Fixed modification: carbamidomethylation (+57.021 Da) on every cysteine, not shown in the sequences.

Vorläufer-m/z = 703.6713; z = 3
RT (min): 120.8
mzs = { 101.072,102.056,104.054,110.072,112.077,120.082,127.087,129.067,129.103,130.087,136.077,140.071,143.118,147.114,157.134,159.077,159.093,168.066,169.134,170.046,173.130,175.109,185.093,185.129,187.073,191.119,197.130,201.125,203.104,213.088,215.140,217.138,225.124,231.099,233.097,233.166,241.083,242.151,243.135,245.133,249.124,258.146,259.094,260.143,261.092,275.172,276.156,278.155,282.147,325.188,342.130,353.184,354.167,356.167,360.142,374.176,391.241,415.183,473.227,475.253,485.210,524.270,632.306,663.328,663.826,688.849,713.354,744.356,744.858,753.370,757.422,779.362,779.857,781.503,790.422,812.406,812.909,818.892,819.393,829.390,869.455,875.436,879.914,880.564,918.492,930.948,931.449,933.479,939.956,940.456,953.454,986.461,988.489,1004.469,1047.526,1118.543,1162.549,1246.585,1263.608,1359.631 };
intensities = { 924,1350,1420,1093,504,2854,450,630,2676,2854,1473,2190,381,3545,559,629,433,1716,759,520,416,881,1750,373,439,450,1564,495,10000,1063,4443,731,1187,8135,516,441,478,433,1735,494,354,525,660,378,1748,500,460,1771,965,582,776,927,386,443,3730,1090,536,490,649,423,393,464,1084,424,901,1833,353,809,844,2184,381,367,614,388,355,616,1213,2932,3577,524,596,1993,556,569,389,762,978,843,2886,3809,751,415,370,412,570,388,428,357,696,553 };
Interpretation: TEELMELTDEQRNELMK
Probability: 99%
PTMs: none; Precursor error: +7.3 ppm; Share of listed intensity explained: 68%
Ion assignments: 101.072 immonium Q; 102.056 immonium E; 104.054 immonium M; 129.103 y1-H2O; 130.087 y1-NH3; 147.114 y1; 197.130 internal-LT-H2O; 203.104 a2; 213.088 b2-H2O; 215.140 internal-LT; 217.138 internal-LM-CO; 225.124 internal-EL-H2O; 231.099 b2; 233.097 internal-ME-CO; 241.083 internal-EE-H2O; 243.135 internal-EL; 245.133 internal-LM; 259.094 internal-EE; 260.143 y2-H2O; 261.092 internal-ME; 278.155 y2; 342.130 b3-H2O; 356.167 internal-ELM-H2O; 360.142 b3; 374.176 internal-ELM; 391.241 y3; 473.227 b4; 524.270 y8++; 632.306 y10++; 688.849 y11++; 744.858 y12-NH3++; 753.370 y12++; 790.422 y6; 818.892 y13++; 819.393 y13++ M+1; 875.436 y14++; 918.492 y7; 930.948 y15-H2O++; 931.449 y15-NH3++; 939.956 y15++; 940.456 y15++ M+1; 1004.469 y16++; 1047.526 y8; 1162.549 y9; 1246.585 y10-NH3; 1263.608 y10

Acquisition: The material is from Homo sapiens. Sample conditions: method: Q Exactive, LC-MS/MS. The peptides come from proteins digested with trypsin. Frag. method: HCD.